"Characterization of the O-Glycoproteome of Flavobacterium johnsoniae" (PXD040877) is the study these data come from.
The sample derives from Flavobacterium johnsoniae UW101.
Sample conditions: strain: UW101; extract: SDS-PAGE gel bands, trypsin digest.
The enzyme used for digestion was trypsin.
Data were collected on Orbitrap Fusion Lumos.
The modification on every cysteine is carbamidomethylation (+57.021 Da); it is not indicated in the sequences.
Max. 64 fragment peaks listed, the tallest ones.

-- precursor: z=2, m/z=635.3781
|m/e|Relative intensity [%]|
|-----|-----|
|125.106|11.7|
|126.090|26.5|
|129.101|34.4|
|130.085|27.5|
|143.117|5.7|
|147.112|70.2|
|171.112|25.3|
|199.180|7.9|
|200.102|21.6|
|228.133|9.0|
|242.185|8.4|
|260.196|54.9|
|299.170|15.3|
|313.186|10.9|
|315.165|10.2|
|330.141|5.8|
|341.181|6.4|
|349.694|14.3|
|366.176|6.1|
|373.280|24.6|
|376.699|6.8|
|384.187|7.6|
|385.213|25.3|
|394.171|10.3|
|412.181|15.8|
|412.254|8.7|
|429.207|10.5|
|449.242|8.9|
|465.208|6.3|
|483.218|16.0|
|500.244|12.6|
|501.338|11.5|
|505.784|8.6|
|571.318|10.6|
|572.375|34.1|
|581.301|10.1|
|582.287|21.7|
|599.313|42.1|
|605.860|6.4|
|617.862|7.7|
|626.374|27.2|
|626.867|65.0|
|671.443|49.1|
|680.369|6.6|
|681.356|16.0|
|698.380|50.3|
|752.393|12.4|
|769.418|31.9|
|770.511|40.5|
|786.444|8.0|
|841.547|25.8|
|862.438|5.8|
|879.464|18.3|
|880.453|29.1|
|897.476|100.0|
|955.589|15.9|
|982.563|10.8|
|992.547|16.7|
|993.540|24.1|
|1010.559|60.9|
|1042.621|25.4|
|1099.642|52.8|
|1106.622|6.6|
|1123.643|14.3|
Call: (ac)-KGSNAVVAQLIK
Probability correct: 90%
Modified residues: acetylation on the N-terminus
Molecular formula: C56H100N16O17
Theoretical neutral mass: 1268.7452 Da
Share of listed intensity explained: 93%
Bond coverage: 11 of 11
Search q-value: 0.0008
Source protein: 4Fe-4S ferredoxin, iron-sulfur binding domain protein (Fjoh_1635, A5FJF2)
Position in protein: 383-394
Protein's organism: Flavobacterium johnsoniae
Measured neutral mass: 1268.742 Da
Assignments:
147.112: y1
260.196: y2
373.280: y3
501.338: y4
572.375: y5
671.443: y6
770.511: y7
841.547: y8
955.589: y9
1042.621: y10
1099.642: y11
171.112: b1
228.133: b2
315.165: b3
429.207: b4
500.244: b5
599.313: b6
698.380: b7
349.694: b7++
769.418: b8
385.213: b8++
897.476: b9
449.242: b9++
1010.559: b10
505.784: b10++
1123.643: b11
129.101: y1-H2O
130.085: y1-NH3
242.185: y2-H2O
412.181: b4-NH3
483.218: b5-NH3
581.301: b6-H2O
582.287: b6-NH3
680.369: b7-H2O
681.356: b7-NH3
341.181: b7-NH3++
752.393: b8-NH3
376.699: b8-NH3++
879.464: b9-H2O
880.453: b9-NH3
992.547: b10-H2O
993.540: b10-NH3
1106.622: b11-NH3
143.117: a1
571.318: a6
982.563: a10
626.374: p-H2O++
626.867: p-NH3++
200.102: AQ internal
299.170: VAQ internal
313.186: AQL internal
330.141: GSNA internal
412.254: VAQL internal